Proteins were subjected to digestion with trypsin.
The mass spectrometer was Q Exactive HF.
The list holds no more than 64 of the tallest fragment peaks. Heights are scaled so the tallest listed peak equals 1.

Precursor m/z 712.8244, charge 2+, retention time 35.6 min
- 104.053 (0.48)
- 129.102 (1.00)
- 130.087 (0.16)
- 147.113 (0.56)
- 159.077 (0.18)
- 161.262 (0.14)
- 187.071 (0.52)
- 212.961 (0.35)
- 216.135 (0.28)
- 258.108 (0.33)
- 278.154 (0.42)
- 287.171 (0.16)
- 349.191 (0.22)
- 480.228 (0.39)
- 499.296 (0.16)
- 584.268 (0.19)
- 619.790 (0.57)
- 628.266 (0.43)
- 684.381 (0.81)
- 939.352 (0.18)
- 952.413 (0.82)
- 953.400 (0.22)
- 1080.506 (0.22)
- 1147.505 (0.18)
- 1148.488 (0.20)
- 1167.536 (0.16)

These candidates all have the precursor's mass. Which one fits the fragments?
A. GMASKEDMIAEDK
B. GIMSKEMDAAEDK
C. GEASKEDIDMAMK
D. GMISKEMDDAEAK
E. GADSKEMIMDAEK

Option C. How many b and y ions does each candidate match? 1 for A, 1 for B, 12 for C, 1 for D and 1 for E.

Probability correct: 0.99
Matched peaks:
ion	m/z
imm. M	104.05
y1-H2O	129.10
y1-NH3	130.09
y1	147.11
a2	159.08
b2	187.07
SK internal	216.14
b3	258.11
y2	278.15
ASK internal	287.17
y3	349.19
y4	480.23
y10(2+)	584.27
y11(2+)	619.79
y8	952.41
y9	1080.51
b11	1147.51
y10	1167.54